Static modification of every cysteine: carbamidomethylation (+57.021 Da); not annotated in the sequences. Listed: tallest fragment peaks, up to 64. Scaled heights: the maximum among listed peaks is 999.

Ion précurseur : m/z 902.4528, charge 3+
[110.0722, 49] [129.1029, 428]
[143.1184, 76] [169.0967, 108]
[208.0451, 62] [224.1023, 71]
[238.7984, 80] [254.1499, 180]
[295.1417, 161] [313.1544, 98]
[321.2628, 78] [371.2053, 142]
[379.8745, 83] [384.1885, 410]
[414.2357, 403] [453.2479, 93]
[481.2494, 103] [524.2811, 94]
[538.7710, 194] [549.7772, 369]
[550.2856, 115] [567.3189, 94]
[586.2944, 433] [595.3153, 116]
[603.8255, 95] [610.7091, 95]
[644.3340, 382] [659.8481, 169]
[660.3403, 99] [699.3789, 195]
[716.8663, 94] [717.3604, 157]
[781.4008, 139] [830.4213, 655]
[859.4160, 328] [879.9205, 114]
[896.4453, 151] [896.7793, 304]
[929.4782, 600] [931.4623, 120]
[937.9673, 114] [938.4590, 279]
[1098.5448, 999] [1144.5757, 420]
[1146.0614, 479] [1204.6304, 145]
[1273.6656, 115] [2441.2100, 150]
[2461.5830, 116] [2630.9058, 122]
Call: GLKDPEHVEALQDQSQVMLSQHSK isolated at M+1
ID confidence: good
Other candidates: n/a
Mods: none
Calculated mass: 2703.3286 Da
Intensity explained: 41%
Cleavages seen: 8 of 23
Protein match: Photoreceptor-specific nuclear receptor (NR2E3, Q9Y5X4)
Precursor neutral mass: 2704.337 Da (M+1 peak)
Order not fixed by the main ion series: G1-D4, P5-A10, Q12-Q14, S15-V17, S20-Q21, H22-K24
Explained peaks:
y7 830.4213
y20(2+) 1146.0614
y5 586.2944
y1-H2O 129.1029
y10 1144.5757
b4 414.2357
prec-NH3(3+) 13C 896.7793
y6 699.3789
b10(2+) 538.7710
prec-NH3(3+) 896.4453
y3 371.2053
b11(2+) 595.3153
b16-NH3(2+) 879.9205
b17(2+) 937.9673
y4-H2O 481.2494
a2 143.1184
Imm-H 110.0722

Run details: The material is from Homo sapiens. Peptides were produced with trypsin as the protease. Fragmented using HCD.